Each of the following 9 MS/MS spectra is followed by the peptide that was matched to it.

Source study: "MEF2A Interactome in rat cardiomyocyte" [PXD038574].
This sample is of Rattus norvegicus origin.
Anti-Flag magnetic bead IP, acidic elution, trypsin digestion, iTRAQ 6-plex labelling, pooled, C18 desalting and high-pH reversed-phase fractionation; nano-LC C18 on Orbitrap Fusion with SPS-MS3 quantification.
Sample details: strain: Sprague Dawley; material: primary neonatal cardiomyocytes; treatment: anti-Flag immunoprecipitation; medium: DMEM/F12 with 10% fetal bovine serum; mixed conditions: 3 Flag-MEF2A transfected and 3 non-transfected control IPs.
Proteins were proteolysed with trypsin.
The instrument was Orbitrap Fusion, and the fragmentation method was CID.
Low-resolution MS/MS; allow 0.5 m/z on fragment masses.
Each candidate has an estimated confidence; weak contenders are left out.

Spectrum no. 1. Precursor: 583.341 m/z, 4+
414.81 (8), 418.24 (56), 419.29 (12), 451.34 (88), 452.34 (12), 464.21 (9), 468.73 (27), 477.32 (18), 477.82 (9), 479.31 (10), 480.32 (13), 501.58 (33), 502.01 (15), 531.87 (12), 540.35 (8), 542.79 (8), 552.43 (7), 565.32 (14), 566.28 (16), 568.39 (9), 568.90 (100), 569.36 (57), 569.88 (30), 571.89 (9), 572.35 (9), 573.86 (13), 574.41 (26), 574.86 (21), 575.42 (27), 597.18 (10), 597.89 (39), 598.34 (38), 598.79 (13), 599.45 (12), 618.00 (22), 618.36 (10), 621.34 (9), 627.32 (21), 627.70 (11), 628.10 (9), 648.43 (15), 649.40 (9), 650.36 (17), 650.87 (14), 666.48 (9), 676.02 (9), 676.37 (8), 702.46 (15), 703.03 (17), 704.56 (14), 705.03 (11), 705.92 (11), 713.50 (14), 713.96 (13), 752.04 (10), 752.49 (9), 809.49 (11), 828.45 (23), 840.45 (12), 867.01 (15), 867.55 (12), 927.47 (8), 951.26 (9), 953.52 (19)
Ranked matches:
1) (+304.21)-ANVDK(+304.21)PGLVDDFK(+304.21)	0.99
Peak labels: y1 +K(+304.21) (451.34) | y2 +F (598.34) | y3 +D (713.50) | y4 +D (828.45) | y4 2+ (414.81) | y5 +V (927.47) | y8 2+ +PGL (597.89) | b5 2+ (568.90) | b8 2+ +PGL (702.46) | b9 2+ +V (752.04) | b10 2+ +D (809.49) | b11 2+ +D (867.01) | y7-H2O 2+ (540.35) | y1 M+1 (452.34)

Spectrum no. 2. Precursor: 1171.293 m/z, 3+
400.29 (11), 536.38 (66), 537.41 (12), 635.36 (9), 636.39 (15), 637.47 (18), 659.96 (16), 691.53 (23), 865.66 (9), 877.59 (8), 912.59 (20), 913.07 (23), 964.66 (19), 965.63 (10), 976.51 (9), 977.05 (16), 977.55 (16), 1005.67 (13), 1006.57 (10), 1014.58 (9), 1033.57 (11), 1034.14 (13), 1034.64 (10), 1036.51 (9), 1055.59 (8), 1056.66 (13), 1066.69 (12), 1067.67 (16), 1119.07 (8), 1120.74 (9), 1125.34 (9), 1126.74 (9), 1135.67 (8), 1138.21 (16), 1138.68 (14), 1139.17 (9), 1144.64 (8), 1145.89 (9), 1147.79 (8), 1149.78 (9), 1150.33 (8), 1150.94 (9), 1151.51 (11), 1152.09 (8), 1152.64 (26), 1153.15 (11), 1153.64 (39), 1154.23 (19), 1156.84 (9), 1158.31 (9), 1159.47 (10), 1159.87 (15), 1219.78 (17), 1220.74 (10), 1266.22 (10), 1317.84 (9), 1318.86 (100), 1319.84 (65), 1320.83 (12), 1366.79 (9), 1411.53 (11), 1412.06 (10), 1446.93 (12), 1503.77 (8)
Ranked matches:
1) (+304.21)-SSIVWQDVFDDQVELQPGTVVEVWK(+304.21)	0.90
Peak labels: y2 +WK(+304.21) (637.47) | y4 +EV (865.66) | y5 +V (964.66) | y9 (1318.86) | y9 2+ (659.96) | y10 +Q (1446.93) | y21 2+ (1411.53) | b4 (691.53) | b5 +W (877.59) | b6 +Q (1005.67) | b7 +D (1120.74) | b8 +V (1219.78) | b9 +F (1366.79) | b13 2+ (912.59) | b14 2+ +E (977.05) | b15 2+ +L (1033.57) | y7-NH3 (1147.79) | y5 M+1 (965.63) | b6 M+1 (1006.57) | b8 M+1 (1220.74) | y9 M+1 (1319.84)

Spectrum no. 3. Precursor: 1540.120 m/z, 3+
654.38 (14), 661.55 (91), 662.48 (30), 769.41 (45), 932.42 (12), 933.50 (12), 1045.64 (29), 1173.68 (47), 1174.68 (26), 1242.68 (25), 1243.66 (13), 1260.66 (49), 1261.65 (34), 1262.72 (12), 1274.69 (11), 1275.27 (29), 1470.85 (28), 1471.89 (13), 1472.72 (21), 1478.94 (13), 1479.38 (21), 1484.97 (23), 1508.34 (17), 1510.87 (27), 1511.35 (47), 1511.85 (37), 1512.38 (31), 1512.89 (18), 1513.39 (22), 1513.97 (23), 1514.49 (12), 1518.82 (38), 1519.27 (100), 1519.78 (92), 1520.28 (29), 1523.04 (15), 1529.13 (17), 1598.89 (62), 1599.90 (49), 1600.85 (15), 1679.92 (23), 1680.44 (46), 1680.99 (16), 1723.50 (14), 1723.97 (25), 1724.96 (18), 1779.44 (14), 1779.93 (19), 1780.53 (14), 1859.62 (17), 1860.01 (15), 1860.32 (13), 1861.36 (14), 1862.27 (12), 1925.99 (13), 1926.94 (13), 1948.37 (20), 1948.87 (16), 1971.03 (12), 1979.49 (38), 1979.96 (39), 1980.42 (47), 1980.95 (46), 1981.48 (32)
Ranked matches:
1) (+304.21)-GYEDYLQSPLQPLM(+15.99)DNLESQTYEVFEK(+304.21)DPIK(+304.21)	0.90
Peak labels: y3 +PIK(+304.21) (661.55) | y7 (1484.97) | y16 2+ (1274.69) | y20 2+ (1510.87) | y23 2+ +PLQ (1679.92) | y24 2+ +S (1723.50) | y27 2+ +YLQ (1925.99) | b3 +(+304.21)-GYE (654.38) | b4 +D (769.41) | b5 +Y (932.42) | b6 +L (1045.64) | b7 +Q (1173.68) | b8 +S (1260.66) | b10 +PL (1470.85) | b11 +Q (1598.89) | b28 2+ (1979.96) | b8-H2O (1242.68) | y3 M+1 (662.48) | b7 M+1 (1174.68) | b8 M+1 (1261.65) | b10 M+1 (1471.89) | b11 M+1 (1599.90)

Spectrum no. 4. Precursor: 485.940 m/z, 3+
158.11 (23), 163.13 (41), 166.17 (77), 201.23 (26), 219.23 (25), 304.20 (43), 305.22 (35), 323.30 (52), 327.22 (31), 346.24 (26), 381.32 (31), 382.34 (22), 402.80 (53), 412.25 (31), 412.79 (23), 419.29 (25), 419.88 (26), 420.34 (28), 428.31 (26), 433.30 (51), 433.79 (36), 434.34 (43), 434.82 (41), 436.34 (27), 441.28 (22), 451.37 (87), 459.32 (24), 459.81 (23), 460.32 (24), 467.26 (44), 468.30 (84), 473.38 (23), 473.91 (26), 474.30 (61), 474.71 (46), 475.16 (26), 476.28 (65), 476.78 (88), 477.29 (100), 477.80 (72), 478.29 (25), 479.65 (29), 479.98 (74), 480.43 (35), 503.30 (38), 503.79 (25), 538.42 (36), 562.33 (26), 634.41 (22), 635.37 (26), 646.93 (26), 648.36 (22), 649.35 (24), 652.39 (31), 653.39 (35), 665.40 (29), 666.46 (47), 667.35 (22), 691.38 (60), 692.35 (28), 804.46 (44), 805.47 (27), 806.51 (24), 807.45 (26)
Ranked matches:
1) (+304.21)-QEELNSK(+304.21)	0.99
Peak labels: y1 +K(+304.21) (451.37) | y2 +S (538.42) | y3 +N (652.39) | b1 +(+304.21)-Q (433.30) | b2 +E (562.33) | b3 +E (691.38) | b4 +L (804.46) | b4 2+ (402.80) | b5 2+ +N (459.81) | b6 2+ +S (503.30) | y3-H2O (634.41) | y3-NH3 (635.37) | p-H2O 3+ (479.98) | b3 M+1 (692.35) | b4 M+1 (805.47)

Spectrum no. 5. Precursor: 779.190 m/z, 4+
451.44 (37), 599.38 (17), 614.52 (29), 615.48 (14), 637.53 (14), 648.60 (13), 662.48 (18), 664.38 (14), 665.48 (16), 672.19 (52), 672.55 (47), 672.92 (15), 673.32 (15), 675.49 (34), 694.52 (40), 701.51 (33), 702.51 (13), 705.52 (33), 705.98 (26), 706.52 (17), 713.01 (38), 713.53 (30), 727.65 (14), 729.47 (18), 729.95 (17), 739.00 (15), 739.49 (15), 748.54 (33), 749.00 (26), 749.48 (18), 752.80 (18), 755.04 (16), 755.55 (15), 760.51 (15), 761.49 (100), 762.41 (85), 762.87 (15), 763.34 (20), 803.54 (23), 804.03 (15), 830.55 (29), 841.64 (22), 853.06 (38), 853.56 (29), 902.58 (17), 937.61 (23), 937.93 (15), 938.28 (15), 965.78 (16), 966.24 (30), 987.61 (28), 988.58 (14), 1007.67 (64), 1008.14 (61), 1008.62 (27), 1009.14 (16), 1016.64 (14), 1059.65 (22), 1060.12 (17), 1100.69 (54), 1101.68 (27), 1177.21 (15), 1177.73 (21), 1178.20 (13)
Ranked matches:
1) (+304.21)-VEEVPELPLVVEDK(+304.21)VESYK(+304.21)	0.99
Peak labels: y1 +K(+304.21) (451.44) | y2 +Y (614.52) | y3 +S (701.51) | y4 +E (830.55) | y7 2+ +DK(+304.21)V (739.00) | y8 2+ +E (803.54) | y9 2+ +V (853.06) | y10 2+ +V (902.58) | y12 2+ +PL (1007.67) | y12 3+ (672.19) | y15 2+ +PEL (1177.21) | b3 +(+304.21)-VEE (662.48) | b4 +V (761.49) | b6 +PE (987.61) | b7 +L (1100.69) | b10 2+ +PLV (705.52) | b11 2+ +V (755.04) | y2 M+1 (615.48) | y3 M+1 (702.51) | b6 M+1 (988.58) | b7 M+1 (1101.68)

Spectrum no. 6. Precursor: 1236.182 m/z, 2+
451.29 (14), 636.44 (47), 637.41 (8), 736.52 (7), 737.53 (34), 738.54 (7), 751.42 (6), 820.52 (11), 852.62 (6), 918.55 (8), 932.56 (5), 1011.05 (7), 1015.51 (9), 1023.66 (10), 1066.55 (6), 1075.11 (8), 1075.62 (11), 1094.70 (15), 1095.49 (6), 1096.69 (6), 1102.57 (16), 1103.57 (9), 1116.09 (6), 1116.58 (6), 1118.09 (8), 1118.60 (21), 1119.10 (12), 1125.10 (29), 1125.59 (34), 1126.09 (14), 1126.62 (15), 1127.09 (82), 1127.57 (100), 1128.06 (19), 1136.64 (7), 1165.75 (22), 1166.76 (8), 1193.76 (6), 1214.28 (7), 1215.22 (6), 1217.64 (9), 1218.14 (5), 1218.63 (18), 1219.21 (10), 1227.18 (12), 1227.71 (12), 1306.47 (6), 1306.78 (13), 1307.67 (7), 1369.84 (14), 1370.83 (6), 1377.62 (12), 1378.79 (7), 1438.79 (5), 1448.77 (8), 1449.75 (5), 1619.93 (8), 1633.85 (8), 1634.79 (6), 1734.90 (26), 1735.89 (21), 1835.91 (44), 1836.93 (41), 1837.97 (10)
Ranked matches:
1) (+304.21)-K(+304.21)TGQAAGFSYTDANK(+304.21)	0.99
Peak labels: y1 +K(+304.21) (451.29) | y3 +AN (636.44) | y4 +D (751.42) | y5 +T (852.62) | y6 +Y (1015.51) | y7 +S (1102.57) | y9 +GF (1306.78) | y10 +A (1377.62) | y11 +A (1448.77) | y13 +GQ (1633.85) | y14 +T (1734.90) | b1 +(+304.21)-K(+304.21) (737.53) | b4 +TGQ (1023.66) | b5 +A (1094.70) | b6 +A (1165.75) | b8 +GF (1369.84) | b10 +SY (1619.93) | b12 +TD (1835.91) | b12 2+ (918.55) | b14 2+ +AN (1011.05) | b2-H2O (820.52) | b9-H2O (1438.79) | p-H2O 2+ (1227.18) | y3 M+1 (637.41) | b1 M+1 (738.54) | y7 M+1 (1103.57) | b6 M+1 (1166.76) | y9 M+1 (1307.67) | b8 M+1 (1370.83) | y10 M+1 (1378.79) | y11 M+1 (1449.75) | y13 M+1 (1634.79) | y14 M+1 (1735.89) | b12 M+1 (1836.93)

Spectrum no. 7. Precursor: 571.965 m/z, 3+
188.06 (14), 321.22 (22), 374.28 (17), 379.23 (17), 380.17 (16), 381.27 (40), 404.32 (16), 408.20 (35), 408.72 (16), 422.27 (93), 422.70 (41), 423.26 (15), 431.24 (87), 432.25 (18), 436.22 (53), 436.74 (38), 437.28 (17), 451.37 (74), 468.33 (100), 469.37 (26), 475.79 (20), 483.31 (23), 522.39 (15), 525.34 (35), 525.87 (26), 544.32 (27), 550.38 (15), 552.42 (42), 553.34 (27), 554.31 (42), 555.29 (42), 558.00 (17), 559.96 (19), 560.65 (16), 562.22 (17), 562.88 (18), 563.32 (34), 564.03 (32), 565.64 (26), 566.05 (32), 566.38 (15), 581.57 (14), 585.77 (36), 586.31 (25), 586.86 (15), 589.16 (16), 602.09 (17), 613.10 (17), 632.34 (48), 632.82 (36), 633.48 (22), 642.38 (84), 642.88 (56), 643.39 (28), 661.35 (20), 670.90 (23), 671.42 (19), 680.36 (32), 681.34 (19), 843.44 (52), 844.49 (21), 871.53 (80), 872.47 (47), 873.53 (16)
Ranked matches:
1) (+304.21)-FNNYPMVLGAQR	0.99
Peak labels: y3 +AQR (374.28) | y4 +G (431.24) | y5 +L (544.32) | y8 +PMV (871.53) | y8 2+ (436.22) | b3 +(+304.21)-FNN (680.36) | b4 +Y (843.44) | b7 2+ +PMV (585.77) | b8 2+ +L (642.38) | b9 2+ +G (670.90) | p-H2O 3+ (566.05) | y4 M+1 (432.25) | b4 M+1 (844.49) | y8 M+1 (872.47)

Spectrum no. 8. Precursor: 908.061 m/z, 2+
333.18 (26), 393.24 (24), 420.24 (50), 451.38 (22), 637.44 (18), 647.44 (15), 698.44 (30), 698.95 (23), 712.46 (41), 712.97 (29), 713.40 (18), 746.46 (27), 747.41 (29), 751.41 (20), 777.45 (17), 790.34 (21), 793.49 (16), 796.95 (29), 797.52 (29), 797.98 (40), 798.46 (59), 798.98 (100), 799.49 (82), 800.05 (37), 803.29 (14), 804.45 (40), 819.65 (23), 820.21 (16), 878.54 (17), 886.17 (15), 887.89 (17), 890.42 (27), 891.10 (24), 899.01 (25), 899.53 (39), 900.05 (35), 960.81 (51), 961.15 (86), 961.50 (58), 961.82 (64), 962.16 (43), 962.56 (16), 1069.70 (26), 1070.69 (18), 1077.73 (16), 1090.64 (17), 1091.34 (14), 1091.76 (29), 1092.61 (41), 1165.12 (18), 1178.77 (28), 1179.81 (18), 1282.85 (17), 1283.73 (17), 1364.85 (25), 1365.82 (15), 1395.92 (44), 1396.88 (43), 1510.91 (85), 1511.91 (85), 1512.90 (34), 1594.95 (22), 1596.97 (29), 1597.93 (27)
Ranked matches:
1) (+304.21)-DINVK(+304.21)WK(+304.21)	0.90
Peak labels: y1 +K(+304.21) (451.38) | y2 +W (637.44) | y3 +K(+304.21) (1069.70) | y5 +NV (1282.85) | y6 +I (1395.92) | y6 2+ (698.44) | b1 +(+304.21)-D (420.24) | b3 +IN (647.44) | b4 +V (746.46) | b5 +K(+304.21) (1178.77) | b6 +W (1364.85) | p-H2O 2+ (899.01) | p-NH3 2+ (900.05) | y3 M+1 (1070.69) | b5 M+1 (1179.81) | b6 M+1 (1365.82) | y6 M+1 (1396.88)

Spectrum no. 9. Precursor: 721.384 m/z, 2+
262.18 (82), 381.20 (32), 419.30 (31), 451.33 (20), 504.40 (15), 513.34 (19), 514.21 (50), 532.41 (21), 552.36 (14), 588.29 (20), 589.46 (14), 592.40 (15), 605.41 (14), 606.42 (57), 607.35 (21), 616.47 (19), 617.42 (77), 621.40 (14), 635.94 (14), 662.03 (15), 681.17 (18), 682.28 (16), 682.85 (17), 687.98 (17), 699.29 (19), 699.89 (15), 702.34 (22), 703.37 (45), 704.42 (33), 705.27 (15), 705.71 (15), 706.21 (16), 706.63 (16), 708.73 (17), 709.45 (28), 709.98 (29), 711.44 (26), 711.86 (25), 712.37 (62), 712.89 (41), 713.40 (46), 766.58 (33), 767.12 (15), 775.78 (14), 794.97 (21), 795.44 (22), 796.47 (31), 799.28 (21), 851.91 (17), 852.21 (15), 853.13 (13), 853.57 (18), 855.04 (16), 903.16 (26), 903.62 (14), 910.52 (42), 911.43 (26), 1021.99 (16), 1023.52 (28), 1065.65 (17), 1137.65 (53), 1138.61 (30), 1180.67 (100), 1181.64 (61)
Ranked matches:
1) (+304.21)-NIGFVMVDSR	0.99
Peak labels: y2 +SR (262.18) | y5 +MVD (607.35) | y7 +FV (853.57) | y8 +G (910.52) | y9 +I (1023.52) | b1 +(+304.21)-N (419.30) | b2 +I (532.41) | b7 (1065.65) | b8 +D (1180.67) | a2 (504.40) | p-H2O 2+ (712.37) | y8 M+1 (911.43) | b8 M+1 (1181.64)